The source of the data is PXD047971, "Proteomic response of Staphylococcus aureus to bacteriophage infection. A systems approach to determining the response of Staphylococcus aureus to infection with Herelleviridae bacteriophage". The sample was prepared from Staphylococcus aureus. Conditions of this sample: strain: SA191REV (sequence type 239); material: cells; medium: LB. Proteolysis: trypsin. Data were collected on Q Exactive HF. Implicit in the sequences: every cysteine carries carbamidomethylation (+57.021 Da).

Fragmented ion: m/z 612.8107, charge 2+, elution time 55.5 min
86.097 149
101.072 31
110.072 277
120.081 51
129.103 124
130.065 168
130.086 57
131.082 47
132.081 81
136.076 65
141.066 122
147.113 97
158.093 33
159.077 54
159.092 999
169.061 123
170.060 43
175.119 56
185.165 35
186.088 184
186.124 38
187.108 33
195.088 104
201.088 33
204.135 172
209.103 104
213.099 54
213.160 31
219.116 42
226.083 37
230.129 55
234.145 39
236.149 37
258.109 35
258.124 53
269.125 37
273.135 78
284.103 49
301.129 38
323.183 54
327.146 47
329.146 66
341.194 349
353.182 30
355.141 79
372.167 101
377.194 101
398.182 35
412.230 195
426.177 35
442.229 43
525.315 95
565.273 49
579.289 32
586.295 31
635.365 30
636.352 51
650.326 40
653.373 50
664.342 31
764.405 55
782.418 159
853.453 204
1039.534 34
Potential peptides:
  ANWAEQIAHGK (0.99)
Monoisotopic mass: 1223.6047 Da | Mass error: +1.7 ppm | Explained intensity: 75% | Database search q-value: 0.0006 | Order not shown by the fragments: A1-N2
Fragment assignments: 147.113 y(1), 204.135 y(2), 341.194 y(3), 412.230 y(4), 525.315 y(5), 653.373 y(6), 782.418 y(7), 853.453 y(8), 1039.534 y(9), 186.088 b(2), 372.167 b(3), 129.103 y(1)-18, 130.086 y(1)-17, 186.124 y(2)-18, 187.108 y(2)-17, 323.183 y(3)-18, 636.352 y(6)-17, 764.405 y(7)-18, 169.061 b(2)-17, 355.141 b(3)-17, 426.177 b(4)-17, 158.093 a(2), 195.088 internal-HG, 201.088 internal-AE, 209.103 internal-AH, 230.129 internal-WA-28, 258.109 internal-EQ, 258.124 internal-WA, 273.135 internal-NW-28, 301.129 internal-NW, 329.146 internal-AEQ, 442.229 internal-AEQI, 86.097 imm L/I, 101.072 imm Q, 110.072 imm H, 159.092 imm W